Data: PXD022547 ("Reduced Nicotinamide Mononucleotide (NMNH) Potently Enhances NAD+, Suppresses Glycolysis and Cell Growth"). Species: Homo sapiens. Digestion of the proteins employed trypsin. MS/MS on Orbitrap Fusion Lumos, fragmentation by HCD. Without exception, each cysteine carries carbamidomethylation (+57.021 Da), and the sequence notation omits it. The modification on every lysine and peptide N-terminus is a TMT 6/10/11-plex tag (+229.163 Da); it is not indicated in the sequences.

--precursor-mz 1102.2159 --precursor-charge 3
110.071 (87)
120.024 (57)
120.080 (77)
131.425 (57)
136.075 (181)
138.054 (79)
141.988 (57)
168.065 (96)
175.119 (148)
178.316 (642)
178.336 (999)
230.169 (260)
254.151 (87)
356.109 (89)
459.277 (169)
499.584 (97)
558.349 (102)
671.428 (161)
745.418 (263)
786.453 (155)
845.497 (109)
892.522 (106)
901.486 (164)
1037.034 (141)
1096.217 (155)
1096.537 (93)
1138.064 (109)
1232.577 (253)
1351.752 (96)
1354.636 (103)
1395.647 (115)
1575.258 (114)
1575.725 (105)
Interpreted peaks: 175.12 y1 +R, 745.42 y10 2+, 1037.03 y15 2+, 1138.06 y17 2+ +SD, 459.28 b2 +TQ, 558.35 b3 +V, 671.43 b4 +I, 786.45 b5 +D, 901.49 b6 +D, 1232.58 b9 +ESD, 1395.65 b10 +Y, 1096.22 parent-H2O 3+, 1096.54 parent-NH3 3+, 120.08 imm. F, 136.08 imm. Y, 230.17 cleaved tag
Call: TQVIDDESDYFASDSNQWLSKLER
How sure: fairly high, 90%
Modifications: only the fixed ones | Calculated monoisotopic mass: 3303.6301 Da | Explained intensity: 46% | Backbone bonds with an ion: 10 of 23 | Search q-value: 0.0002 | Species: Homo sapiens | Neutral mass: 3303.626 Da